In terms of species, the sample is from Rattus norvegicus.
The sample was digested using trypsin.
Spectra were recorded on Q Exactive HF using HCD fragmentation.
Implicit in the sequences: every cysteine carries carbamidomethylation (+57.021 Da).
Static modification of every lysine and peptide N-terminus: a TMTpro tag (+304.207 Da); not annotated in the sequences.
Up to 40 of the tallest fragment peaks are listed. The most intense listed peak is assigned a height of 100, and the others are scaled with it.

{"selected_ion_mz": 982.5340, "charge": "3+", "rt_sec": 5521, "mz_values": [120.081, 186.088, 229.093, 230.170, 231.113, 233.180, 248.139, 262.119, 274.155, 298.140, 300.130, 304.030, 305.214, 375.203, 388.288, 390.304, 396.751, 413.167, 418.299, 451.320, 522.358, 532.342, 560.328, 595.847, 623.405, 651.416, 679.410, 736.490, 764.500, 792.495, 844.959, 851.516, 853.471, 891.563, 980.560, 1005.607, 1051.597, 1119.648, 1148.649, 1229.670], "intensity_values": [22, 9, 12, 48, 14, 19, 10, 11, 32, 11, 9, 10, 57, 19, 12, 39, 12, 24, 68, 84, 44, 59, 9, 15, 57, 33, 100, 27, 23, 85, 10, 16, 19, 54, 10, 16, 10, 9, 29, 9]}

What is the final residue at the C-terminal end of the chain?
Lysine, i.e. K.

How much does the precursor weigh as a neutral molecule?
2944.580 Da = 3 × (m/z − 1.00728).

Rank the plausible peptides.
INFLVNNAGGQFM[Oxidation]APAEDITAK (90%)

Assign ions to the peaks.
120.081 (imm F) | 186.088 (NA internal) | 229.093 (NN internal) | 262.119 (NF internal) | 298.140 (PAE internal) | 300.130 (NNA internal) | 305.214 (cleaved tag) | 375.203 (NFL internal) | 390.304 (a1) | 413.167 (PAED internal) | 418.299 (b1) | 451.320 (y1) | 522.358 (y2) | 532.342 (b2) | 623.405 (y3) | 651.416 (a3) | 679.410 (b3) | 736.490 (y4) | 764.500 (a4) | 792.495 (b4) | 851.516 (y5) | 891.563 (b5) | 980.560 (y6) | 1005.607 (b6) | 1051.597 (y7) | 1119.648 (b7) | 1148.649 (y8)

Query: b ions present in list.
b1, b2, b3, b4, b5, b6 and b7.

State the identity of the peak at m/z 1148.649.
m/z 1148.649, ion y8, the last 8 residues (PAEDITAK), charge 1+.

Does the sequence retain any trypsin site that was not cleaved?
Zero.

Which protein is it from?
Peroxisomal trans-2-enoyl-CoA reductase (Pecr, Q9WVK3), residues 101 to 122.